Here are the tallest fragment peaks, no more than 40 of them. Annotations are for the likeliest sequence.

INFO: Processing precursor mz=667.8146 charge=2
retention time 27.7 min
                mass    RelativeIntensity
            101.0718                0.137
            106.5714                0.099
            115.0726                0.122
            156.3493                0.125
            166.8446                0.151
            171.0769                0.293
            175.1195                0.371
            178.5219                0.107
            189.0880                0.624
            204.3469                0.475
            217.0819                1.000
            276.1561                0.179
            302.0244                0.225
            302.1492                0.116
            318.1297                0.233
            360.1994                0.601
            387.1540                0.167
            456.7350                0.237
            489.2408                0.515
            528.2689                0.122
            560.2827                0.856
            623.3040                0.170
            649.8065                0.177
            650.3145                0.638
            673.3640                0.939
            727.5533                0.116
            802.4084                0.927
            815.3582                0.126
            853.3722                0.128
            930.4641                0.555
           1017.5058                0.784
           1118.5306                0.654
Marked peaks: 101.07 (Imm-Q), 175.12 (y1), 189.09 (a2), 217.08 (b2), 318.13 (b3), 360.20 (y3), 387.15 (b4-H2O), 456.74 (y8-H2O++), 489.24 (y4), 560.28 (y5), 673.36 (y6), 802.41 (y7), 930.46 (y8), 1017.51 (y9)
Peptide candidates: {"SETSQELAEGQR": 0.99}
Mods: none
Error: +2.7 ppm
Share of listed intensity explained: 66%
Bond coverage: 9 of 11
Precursor neutral mass: 1333.615 Da
Peptide ends: one end was not made by the enzyme
Residues whose order the peaks leave open: S1-E2, G10-Q11

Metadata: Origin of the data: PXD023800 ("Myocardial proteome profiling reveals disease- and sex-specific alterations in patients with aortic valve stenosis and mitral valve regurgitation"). Source species: Homo sapiens. Left ventricular myocardial biopsies from patients with aortic valve stenosis, mitral valve regurgitation and healthy donor hearts were profiled by label-free proteomics to find disease- and sex-specific protein changes. Individual samples were measured on an Orbitrap Fusion, and a pooled reference peptide mix from all groups was measured on a Q Exactive HF-X. Digestion enzyme: trypsin. Fragmentation: HCD.